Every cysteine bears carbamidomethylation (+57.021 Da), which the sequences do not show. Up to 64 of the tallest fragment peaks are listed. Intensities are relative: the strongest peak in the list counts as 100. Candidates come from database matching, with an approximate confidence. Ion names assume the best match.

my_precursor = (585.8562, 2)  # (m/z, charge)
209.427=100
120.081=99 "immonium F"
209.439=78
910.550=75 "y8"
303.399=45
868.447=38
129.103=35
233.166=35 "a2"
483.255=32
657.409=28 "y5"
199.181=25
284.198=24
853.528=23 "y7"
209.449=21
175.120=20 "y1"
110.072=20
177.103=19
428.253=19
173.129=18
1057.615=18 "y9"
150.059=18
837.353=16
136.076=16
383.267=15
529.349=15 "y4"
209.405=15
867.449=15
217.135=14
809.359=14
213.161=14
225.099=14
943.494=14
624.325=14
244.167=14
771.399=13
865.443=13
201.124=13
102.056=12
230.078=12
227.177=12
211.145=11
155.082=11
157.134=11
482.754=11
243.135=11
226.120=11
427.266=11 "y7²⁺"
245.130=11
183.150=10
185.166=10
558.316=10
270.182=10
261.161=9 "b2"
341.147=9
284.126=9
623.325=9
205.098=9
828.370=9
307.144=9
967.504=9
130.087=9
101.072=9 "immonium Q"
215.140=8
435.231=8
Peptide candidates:
  IFGPVQQLIR (prob. 99%)
Formula: C55H91N15O13 | Precursor error: +4.9 ppm | Intensity explained: 27% | Termini: one end was not made by the enzyme

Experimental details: Origin (species): Drosophila melanogaster. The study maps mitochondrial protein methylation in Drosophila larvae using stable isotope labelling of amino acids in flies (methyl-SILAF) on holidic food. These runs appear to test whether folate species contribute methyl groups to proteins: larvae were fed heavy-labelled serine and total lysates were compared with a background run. Larvae grown on holidic food with light or isotope-labelled serine; total larval proteins reduced, alkylated, trypsin-digested, desalted on C18; LC-MS/MS on Q Exactive HF. Peptides were produced with trypsin as the protease. Precursors were fragmented using HCD.